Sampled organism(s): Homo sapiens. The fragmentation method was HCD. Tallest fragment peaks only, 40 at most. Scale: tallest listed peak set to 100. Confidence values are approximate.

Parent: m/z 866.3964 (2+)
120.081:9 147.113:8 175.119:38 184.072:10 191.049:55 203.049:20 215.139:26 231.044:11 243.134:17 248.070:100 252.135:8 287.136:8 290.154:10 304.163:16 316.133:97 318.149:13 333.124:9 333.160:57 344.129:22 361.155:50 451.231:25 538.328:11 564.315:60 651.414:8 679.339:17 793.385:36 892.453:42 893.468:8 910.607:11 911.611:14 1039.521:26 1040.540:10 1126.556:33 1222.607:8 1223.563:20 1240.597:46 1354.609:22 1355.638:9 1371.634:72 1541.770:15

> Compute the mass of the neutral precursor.
1730.778 Da, i.e. (m/z − 1.00728) × 2.

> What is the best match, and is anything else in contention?
[+43.0058]-M[+15.9949]GIMNSFVNDIFER
Confidence: 99%

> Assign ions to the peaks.
imm(F)	120.081
y1	175.119
b2-CH4SO	184.072
b1	191.049
b2	248.070
y2-NH3	287.136
y2	304.163
int MNS	333.124
a3	333.160
b3	361.155
y3	451.231
y4	564.315
y5	679.339
y6	793.385
y7	892.453
y8	1039.521
y9	1126.556
y10-NH3	1223.563
y10	1240.597
y11-NH3	1354.609
y11	1371.634

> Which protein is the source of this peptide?
Histone H2B type 3-B (H2BC26, Q8N257), residues 60 to 73; it is shared, with other genes numbering 13.

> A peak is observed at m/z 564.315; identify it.
The ion observed at m/z 564.315 is y4. It represents the last 4 residues (IFER), charge 1+.

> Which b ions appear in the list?
b1, b2 and b3.